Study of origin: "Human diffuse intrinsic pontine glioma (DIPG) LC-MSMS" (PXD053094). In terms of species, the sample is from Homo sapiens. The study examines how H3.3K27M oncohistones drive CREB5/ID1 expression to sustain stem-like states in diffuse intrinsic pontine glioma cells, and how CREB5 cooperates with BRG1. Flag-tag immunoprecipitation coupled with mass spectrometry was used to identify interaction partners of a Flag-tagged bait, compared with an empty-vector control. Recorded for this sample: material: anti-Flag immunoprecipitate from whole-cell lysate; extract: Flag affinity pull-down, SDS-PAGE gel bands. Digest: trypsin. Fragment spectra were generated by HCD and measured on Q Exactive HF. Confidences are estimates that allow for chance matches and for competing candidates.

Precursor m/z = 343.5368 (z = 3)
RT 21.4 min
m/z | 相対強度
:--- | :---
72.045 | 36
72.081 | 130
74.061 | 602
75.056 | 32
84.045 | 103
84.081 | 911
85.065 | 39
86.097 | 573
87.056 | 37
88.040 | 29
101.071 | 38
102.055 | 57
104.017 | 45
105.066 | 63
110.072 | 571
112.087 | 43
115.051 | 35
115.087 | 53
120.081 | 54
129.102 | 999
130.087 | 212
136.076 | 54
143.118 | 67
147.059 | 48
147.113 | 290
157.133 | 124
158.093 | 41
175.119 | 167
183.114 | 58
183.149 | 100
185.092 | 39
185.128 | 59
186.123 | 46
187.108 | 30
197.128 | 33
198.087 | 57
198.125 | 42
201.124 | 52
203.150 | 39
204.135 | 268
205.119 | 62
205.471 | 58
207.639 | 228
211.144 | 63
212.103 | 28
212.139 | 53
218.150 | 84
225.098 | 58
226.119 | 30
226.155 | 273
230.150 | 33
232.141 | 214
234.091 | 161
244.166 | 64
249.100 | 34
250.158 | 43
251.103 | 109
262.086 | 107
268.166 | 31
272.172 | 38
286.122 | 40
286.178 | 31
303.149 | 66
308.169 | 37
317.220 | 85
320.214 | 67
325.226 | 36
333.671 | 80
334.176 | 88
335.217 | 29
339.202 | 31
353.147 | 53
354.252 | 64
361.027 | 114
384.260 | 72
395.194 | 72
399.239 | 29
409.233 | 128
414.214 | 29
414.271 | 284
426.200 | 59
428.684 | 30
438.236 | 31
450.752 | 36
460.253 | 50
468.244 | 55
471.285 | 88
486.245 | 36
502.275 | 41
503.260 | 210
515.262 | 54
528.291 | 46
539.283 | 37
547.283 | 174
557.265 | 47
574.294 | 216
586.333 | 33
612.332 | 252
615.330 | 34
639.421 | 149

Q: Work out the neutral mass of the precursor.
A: The neutral mass is 1027.589 Da, from (m/z − 1.00728) × 3.

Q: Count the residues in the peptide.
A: 9 residues.

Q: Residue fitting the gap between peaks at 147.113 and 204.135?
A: It works out to 57.022, which fits glycine (G) (residue mass 57.021).

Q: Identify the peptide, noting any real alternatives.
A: SC[Propionamide]KPKPIGK
Certainty: 0.90

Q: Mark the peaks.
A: y1 at 147.113, y1^2 at 74.061, y2 at 204.135, y3 at 317.220, y4 at 414.271, y4^2 at 207.639, y6 at 639.421, y6^2 at 320.214, y7^2 at 384.260, y8^2 at 471.285, b2 at 262.086, b5 at 615.330, b5^2 at 308.169, y1-H2O at 129.102, y1-NH3 at 130.087, y2-H2O at 186.123, y2-NH3 at 187.108, a2 at 234.091, internal PIG at 268.166, internal KPK at 354.252, imm K-NH3 at 84.081, imm L/I at 86.097

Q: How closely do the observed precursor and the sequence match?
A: The theoretical value, m/z 343.5356, yields a relative error of +3.6 ppm.

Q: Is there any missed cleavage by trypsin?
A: It has none.

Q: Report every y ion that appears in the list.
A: y1, y2, y3, y4, y6, y7 and y8.

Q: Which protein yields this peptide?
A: C-1-tetrahydrofolate synthase, cytoplasmic (MTHFD1, P11586), residues 325 to 333.